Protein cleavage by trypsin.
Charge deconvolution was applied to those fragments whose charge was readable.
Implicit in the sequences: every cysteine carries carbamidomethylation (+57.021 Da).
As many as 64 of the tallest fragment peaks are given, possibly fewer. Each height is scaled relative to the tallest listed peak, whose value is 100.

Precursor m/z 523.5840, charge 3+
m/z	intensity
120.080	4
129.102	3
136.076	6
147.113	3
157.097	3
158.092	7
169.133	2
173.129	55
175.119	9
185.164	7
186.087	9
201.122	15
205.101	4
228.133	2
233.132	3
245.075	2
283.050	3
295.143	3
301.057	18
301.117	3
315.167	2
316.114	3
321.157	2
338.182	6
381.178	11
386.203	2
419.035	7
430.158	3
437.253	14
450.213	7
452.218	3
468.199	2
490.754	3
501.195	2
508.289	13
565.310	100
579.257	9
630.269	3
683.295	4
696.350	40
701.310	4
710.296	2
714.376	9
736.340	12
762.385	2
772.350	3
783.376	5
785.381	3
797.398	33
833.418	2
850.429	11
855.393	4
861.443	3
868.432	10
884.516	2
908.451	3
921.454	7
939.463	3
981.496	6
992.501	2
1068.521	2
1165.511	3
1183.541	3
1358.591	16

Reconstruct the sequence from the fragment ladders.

Given a precursor m/z of 523.5840 and a charge of 3+, the neutral mass equals 1567.730 Da.

y series, read from the C-terminus, starting from water plus a proton (19.018):
y1 175.119: +156.101 = R
y2 338.182: +163.063 = Y
y3 437.253: +99.071 = V
y4 508.289: +71.036 = A
y5 565.310: +57.021 = G
y6 696.350: +131.040 = M
y7 797.398: +101.048 = T
y8 868.432: +71.034 = A
y9 939.463: +71.031 = A
y10 1068.521: +129.058 = E
y11 1183.541: +115.020 = D
MH+ exceeds the last y ion by 385.20, corresponding to a gap (residues unknown)

b series from the N-terminal end, starting value H+ (1.007):
b2 201.122: +200.115 = tentatively L/I + S, or T + V, order unknown
b3 315.167: +114.045 = N
b4 386.203: +71.036 = A
b6 630.269: +244.066 = tentatively D + E, order unknown
b7 701.310: +71.041 = A
b8 772.350: +71.040 = A

Partial sequence: {200.115}NADEAATMGAVYR.

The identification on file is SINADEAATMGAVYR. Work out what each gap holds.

SI weighs 200.116, for the gap of 200.115.
The whole peptide comes to 1567.730 Da, against 1567.730 measured.

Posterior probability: 0.99
Interpreted peaks: [(136.08, "imm(Y)"), (158.09, "y1-NH3"), (173.13, "a2"), (175.12, "y1"), (186.09, "internal NA"), (201.12, "b2"), (228.13, "internal IN"), (245.08, "internal DE"), (301.12, "internal NAD"), (315.17, "b3"), (316.11, "internal ADE"), (321.16, "y2-NH3"), (338.18, "y2"), (386.20, "b4"), (430.16, "internal NADE"), (437.25, "y3"), (508.29, "y4"), (565.31, "y5"), (630.27, "b6"), (683.30, "b7-H2O"), (696.35, "y6"), (701.31, "b7"), (772.35, "b8"), (797.40, "y7"), (850.43, "y8-H2O"), (855.39, "b9-H2O"), (868.43, "y8"), (921.45, "y9-H2O"), (939.46, "y9"), (1068.52, "y10"), (1165.51, "y11-H2O"), (1183.54, "y11")]